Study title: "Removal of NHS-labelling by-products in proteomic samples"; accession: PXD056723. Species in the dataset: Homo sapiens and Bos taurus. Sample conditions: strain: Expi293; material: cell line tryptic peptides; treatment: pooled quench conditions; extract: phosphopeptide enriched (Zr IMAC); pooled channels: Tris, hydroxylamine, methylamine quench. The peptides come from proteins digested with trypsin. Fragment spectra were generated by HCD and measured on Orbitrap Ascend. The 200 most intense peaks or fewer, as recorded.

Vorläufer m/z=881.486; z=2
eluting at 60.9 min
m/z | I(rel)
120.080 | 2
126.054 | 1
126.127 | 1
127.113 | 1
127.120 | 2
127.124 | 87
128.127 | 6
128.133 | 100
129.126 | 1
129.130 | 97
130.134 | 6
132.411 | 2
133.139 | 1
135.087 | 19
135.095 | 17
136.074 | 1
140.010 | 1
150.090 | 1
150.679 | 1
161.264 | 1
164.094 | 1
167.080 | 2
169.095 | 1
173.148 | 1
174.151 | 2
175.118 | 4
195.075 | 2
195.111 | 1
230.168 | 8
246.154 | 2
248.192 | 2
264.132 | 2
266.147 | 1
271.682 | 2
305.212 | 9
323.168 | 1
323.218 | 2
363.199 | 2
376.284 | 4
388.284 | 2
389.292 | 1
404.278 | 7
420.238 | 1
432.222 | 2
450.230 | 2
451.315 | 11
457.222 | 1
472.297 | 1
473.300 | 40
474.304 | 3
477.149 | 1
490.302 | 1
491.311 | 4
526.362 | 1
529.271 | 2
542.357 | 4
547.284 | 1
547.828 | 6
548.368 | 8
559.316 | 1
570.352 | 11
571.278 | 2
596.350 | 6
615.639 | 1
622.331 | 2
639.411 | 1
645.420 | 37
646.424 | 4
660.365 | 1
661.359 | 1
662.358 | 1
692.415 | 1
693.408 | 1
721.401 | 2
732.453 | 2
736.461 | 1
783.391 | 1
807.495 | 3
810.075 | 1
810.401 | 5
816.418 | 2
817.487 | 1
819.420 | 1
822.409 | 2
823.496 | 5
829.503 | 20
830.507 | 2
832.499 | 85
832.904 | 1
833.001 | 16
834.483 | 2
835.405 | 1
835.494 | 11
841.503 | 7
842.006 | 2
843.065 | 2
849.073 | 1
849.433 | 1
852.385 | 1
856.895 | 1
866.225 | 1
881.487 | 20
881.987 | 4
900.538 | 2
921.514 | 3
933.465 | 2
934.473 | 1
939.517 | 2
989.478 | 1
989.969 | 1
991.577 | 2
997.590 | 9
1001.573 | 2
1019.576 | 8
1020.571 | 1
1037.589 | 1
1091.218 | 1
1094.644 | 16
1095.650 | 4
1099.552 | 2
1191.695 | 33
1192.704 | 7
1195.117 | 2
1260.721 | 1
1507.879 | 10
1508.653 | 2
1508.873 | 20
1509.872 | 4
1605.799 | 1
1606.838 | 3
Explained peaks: y1 +K[+304.2071] = 451.315 | y2 +P = 548.368 | y3 +P = 645.420 | y4 +S = 732.453 | y5 +P = 829.503 | y6 +A = 900.538 | y7 +P = 997.590 | y8 +P = 1094.644 | y8(2+) = 547.828 | y9 +P = 1191.695 | y9(2+) = 596.350 | b1 +[+304.2071]-V = 404.278 | b2 +S[+79.9663] = 571.278 | b6 = 933.465 | y10-H3PO4 = 1260.721 | b2-H3PO4 = 473.300 | b3-H3PO4 = 570.352 | b6-H3PO4 = 835.494 | b8-H3PO4 = 1019.576 | a1 = 376.284 | prec-H3PO4(2+) = 832.499 | prec(2+) = 881.487 | int(PA) = 169.095 | int(PP) = 195.111 | int(PPA) = 266.147 | int(PPPA) = 363.199 | int(PPAPS) = 450.230 | int(PPPAPS) = 547.284 | tag ion = 305.212 | reporter = 126.127 | reporter = 127.120 | reporter = 127.124 | reporter = 128.127 | reporter = 128.133 | reporter = 129.126 | reporter = 129.130 | reporter = 130.134 | reporter = 133.139 | b2-H3PO4 iso1 = 474.304 | y3 iso1 = 646.424 | y5 iso1 = 830.507 | prec-H3PO4(2+) iso1 = 833.001 | prec(2+) iso1 = 881.987 | b6 iso1 = 934.473 | b8-H3PO4 iso1 = 1020.571 | y8 iso1 = 1095.650 | y9 iso1 = 1192.704
Interpretation: [+304.2071]-VS[+79.9663]PPPAPSPPK[+304.2071]
Confidence: near certain, 99%
Modified residues: a TMTpro tag on the N-terminus, phosphorylation on S2 and a TMTpro tag on K11; Elemental formula: C66[13C]14H131N14[15N]4O23P; Share of listed intensity explained: 77%; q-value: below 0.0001